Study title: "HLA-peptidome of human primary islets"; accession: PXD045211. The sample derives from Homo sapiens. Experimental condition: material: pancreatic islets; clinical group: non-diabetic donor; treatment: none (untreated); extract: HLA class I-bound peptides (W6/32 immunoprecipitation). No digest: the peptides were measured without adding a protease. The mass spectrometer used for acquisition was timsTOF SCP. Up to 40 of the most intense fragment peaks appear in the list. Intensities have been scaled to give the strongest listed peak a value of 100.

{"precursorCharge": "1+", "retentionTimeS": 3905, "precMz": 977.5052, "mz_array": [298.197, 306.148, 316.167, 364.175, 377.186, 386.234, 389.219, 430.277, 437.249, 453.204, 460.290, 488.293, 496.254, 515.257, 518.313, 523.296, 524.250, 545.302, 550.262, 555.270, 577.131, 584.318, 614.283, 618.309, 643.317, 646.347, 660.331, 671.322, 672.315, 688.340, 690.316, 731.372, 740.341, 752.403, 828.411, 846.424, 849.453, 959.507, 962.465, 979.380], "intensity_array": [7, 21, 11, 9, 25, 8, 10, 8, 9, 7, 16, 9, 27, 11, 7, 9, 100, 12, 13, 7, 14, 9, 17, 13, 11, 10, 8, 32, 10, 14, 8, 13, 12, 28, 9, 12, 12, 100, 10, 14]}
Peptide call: QPPAFFSAL (near certain)
Modified residues: none
Error: -4.0 ppm
Explained intensity: 57%
Bond coverage: 6 of 8
Precursor neutral mass: 976.498 Da
Residues whose order the peaks leave open: P3-A4, S7-A8
Fragment matches:
306.15	FSA internal
316.17	PAF internal
377.19	b4-NH3
437.25	y4
524.25	b5-NH3
584.32	y5
671.32	b6-NH3
672.32	b6-NH3 isotope
688.34	b6
752.40	y7
828.41	b8-H2O
846.42	b8
849.45	y8
959.51	prec-H2O